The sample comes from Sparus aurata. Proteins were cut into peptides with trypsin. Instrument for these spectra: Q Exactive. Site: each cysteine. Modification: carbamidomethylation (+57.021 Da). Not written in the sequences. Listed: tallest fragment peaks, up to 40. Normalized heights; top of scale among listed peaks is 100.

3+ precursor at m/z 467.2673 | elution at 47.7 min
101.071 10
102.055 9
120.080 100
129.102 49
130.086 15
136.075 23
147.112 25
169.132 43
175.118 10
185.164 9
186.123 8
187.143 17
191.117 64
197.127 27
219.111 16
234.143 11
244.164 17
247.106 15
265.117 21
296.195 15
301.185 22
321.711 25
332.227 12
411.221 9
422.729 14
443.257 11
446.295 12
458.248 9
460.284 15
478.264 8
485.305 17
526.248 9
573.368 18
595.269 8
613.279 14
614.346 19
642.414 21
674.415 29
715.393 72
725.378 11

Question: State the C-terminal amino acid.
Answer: Residue: lysine (K).

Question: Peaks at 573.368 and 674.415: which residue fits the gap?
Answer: Spacing 101.047 -> threonine (T), residue mass 101.048.

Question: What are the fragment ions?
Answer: 101.071 is imm. Q, 129.102 is y(1)-H2O, 130.086 is y(1)-NH3, 147.112 is y(1), 169.132 is a(2), 197.127 is b(2), 296.195 is b(3), 332.227 is y(3), 411.221 is b(4), 443.257 is y(4)-NH3, 460.284 is y(4), 526.248 is b(5), 573.368 is y(5), 595.269 is b(6)-H2O, 613.279 is b(6), 674.415 is y(6)

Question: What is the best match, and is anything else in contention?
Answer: PVVDDSLTLQGKK
Reliability: 0.99
Runners-up: none in contention

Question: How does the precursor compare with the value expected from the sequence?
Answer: Taking 467.2646 as the calculated m/z, the error equals +5.9 ppm.

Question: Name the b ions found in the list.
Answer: b2, b3, b4, b5 and b6.

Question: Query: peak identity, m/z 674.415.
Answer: m/z 674.415 is y(6): the last 6 residues (TLQGKK), charge 1+.